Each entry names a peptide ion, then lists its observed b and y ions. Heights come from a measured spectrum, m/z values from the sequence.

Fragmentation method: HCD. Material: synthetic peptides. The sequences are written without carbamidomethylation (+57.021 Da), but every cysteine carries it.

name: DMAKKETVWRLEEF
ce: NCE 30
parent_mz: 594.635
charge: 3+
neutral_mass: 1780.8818
Mz: [166.0863,247.0747,295.1288,318.1118,352.1758,402.6996,446.2068,452.2339,545.2735,574.3018,623.3240,668.8484,679.8661,693.3566,703.3444,732.8959,744.3874,768.4145,804.3920,808.9087,879.4359,903.4604,978.5043,1079.5520,1208.5946,1336.6896]
rel: [100,27,4,7,3,3,3,3,2,5,14,11,6,14,8,9,50,50,4,74,61,4,10,5,4,2]
ion: ["y1","b2","y2","b3","b6++","b7++","b4","b8++","b9++","b5","b10++","y10++","b11++","y5","b6","y11++","b12++","y12++","b7","b13++","y6","b8","y7","y8","y9","y10"]

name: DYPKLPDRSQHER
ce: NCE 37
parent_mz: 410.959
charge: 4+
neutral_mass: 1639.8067
Mz: [175.1190,221.1139,279.0975,304.1616,342.1688,406.7097,441.2205,454.9128,464.2232,504.2453,512.7496,569.2916,600.8040,633.3391,656.3110,681.8655]
rel: [48,3,2,8,4,28,9,3,8,29,100,67,3,51,10,2]
ion: ["y1","y3++","b2","y2","y8+++","y6++","y3","y11+++","y7++","b4","y8++","y9++","b10++","y10++","y5","y11++"]

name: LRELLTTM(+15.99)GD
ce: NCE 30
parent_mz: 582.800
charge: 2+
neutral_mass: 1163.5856
Mz: [134.0448,191.0663,270.1924,338.1017,399.2350,439.1493,512.3191,540.1970,625.4032,653.2811,726.4509,827.4985,974.5339]
rel: [15,47,6,78,8,26,30,25,100,6,59,66,33]
ion: ["y1","y2","b2","y3","b3","y4","b4","y5","b5","y6","b6","b7","b8"]

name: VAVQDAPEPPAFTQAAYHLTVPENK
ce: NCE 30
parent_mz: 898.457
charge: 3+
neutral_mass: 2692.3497
Mz: [171.1128,244.1292,261.1557,270.1812,398.2398,487.2511,513.2667,584.3038,586.3195,687.3672,800.4512,810.3992,893.9598,937.5101,942.4861,947.4601,1007.0074,1055.5338,1091.0524,1100.5735,1148.5659,1171.6106,1242.6477,1370.7063,1471.7540]
rel: [15,2,11,5,3,62,5,5,5,6,4,2,4,5,100,2,1,20,5,3,2,3,2,2,2]
ion: ["b2","y4++","y2","b3","b4","y4","b5","b6","y5","y6","y7","b8","y16++","y8","y17++","b18++","y18++","y19++","y20++","y9","y21++","y10","y11","y12","y13"]

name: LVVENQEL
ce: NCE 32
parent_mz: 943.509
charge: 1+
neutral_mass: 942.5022
Mz: [132.1019,213.1598,312.2282,389.2031,441.2708,503.2460,555.3137,683.3723,731.3570,812.4149]
rel: [14,100,34,13,25,12,17,20,5,5]
ion: ["y1","b2","b3","y3","b4","y4","b5","b6","y6","b7"]

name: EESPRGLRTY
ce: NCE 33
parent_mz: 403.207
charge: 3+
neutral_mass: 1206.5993
Mz: [182.0812,283.1288,383.2219,431.7483,439.2299,475.2643,539.7856,552.3140,609.3355]
rel: [12,4,18,68,5,100,20,2,16]
ion: ["y1","y2","y6++","y7++","y3","y8++","y9++","y4","y5"]

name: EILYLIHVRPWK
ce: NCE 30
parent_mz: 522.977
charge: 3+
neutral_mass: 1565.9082
Mz: [147.1128,243.1339,343.2108,411.7403,430.2449,468.2823,524.8243,586.3460,606.3560,662.8981,685.4144,719.4401,822.4733,935.5574,1048.6415]
rel: [3,10,1,42,6,35,71,11,100,72,18,2,28,10,4]
ion: ["y1","b2","y5++","y6++","y3","y7++","y8++","y4","y9++","y10++","y5","y11++","y6","y7","y8"]

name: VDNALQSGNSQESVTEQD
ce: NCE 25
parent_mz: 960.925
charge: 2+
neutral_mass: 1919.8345
Mz: [134.0448,262.1034,329.1456,391.1460,400.1827,492.1936,513.2667,591.2620,641.3253,678.2941,728.3574,807.3367,899.4218,986.4537,1022.4272,1114.5123,1243.5549,1280.5237,1330.5869,1408.5823,1429.6554]
rel: [5,100,14,18,25,46,25,9,26,11,9,9,14,10,5,9,20,10,5,7,12]
ion: ["y1","y2","b3","y3","b4","y4","b5","y5","b6","y6","b7","y7","b9","b10","y9","b11","b12","y12","b13","y13","b14"]

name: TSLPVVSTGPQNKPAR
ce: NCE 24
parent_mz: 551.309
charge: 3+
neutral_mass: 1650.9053
Mz: [189.0870,302.1711,343.2088,484.7672,528.2833,577.8174,627.3517,675.8781,732.4201,775.9361]
rel: [6,2,1,1,6,11,6,100,10,3]
ion: ["b2","b3","y3","y9++","y10++","y11++","y12++","y13++","y14++","y15++"]